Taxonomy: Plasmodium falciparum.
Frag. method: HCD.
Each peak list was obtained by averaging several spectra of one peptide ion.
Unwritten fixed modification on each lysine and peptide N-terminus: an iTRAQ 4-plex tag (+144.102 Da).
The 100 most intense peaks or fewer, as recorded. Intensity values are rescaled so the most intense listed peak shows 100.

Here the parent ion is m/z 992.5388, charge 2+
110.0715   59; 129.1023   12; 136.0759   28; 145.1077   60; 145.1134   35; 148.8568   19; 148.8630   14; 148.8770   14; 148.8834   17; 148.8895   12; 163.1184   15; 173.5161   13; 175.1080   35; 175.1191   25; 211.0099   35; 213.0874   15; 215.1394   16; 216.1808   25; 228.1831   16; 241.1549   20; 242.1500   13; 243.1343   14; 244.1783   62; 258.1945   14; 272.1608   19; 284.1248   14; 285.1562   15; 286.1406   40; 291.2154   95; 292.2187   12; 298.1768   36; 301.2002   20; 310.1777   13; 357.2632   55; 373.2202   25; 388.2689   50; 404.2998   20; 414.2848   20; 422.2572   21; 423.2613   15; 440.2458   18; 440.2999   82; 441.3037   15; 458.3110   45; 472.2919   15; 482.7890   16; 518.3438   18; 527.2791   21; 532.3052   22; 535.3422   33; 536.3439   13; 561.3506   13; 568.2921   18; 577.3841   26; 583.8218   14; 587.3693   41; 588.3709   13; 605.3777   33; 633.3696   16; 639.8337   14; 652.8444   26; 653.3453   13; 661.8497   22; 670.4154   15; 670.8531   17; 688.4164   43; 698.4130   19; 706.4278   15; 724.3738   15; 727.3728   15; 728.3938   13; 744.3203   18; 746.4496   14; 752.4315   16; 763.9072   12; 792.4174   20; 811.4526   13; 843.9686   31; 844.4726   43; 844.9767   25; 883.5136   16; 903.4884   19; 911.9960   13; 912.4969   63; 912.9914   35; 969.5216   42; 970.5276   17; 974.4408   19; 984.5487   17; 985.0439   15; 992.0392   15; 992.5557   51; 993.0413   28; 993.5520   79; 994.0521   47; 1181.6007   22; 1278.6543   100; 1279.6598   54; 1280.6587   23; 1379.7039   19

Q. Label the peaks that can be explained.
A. y1 at 291.2154; y2 at 422.2572; y3 at 535.3422; y5 at 811.4526; y6 at 912.4969; y7 at 969.5216; y9 at 1181.6007; y10 at 1278.6543; y10++ at 639.8337; y11 at 1379.7039; b1 at 244.1783; b2 at 357.2632; b3 at 458.3110; b4 at 605.3777; b5 at 706.4278; b3-H2O at 440.2999; b4-H2O at 587.3693; b5-H2O at 688.4164; a1 at 216.1808; a4 at 577.3841; intact tag at 145.1077; y1 13C at 292.2187; b3-H2O 13C at 441.3037; y3 13C at 536.3439; b4-H2O 13C at 588.3709; y7 13C at 970.5276; y10 13C at 1279.6598; y10 13C2 at 1280.6587

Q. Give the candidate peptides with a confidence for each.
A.
1. VITFTPPDGTFELMK, 0.99

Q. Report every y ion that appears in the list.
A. y1, y2, y3, y5, y6, y7, y9, y10 and y11.

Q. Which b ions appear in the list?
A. b1, b2, b3, b4 and b5.